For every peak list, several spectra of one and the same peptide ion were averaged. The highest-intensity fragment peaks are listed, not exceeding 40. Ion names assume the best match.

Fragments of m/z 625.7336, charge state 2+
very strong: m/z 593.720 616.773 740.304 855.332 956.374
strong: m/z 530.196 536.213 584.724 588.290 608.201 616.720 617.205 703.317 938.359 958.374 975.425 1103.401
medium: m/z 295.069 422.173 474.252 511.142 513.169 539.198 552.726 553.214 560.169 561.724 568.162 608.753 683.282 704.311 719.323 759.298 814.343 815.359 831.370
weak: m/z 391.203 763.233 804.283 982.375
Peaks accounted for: 422.173 = y3 | 536.213 = y4 | 683.282 = y5 | 740.304 = y6 | 855.332 = y7 | 956.374 = y8 | 1103.401 = y9 | 295.069 = b2 | 511.142 = b4 | 568.162 = b5 | 938.359 = y8-H2O | 593.720 = parent-CH4SO++ | 616.720 = parent-H2O++ | 617.205 = parent-NH3++
Suggested sequence: M[Oxidation]M[Oxidation]TDGFNSC[Carbamidomethyl]R, confident
PTMs: oxidation on M1, oxidation on M2 and carbamidomethylation on C9
Theoretical neutral mass: 1249.4526 Da
Cleavages seen: 7 of 9
Stretches of unproven order: S8-R10

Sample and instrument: Sample from Zea mays. Fragment ions were generated by CID.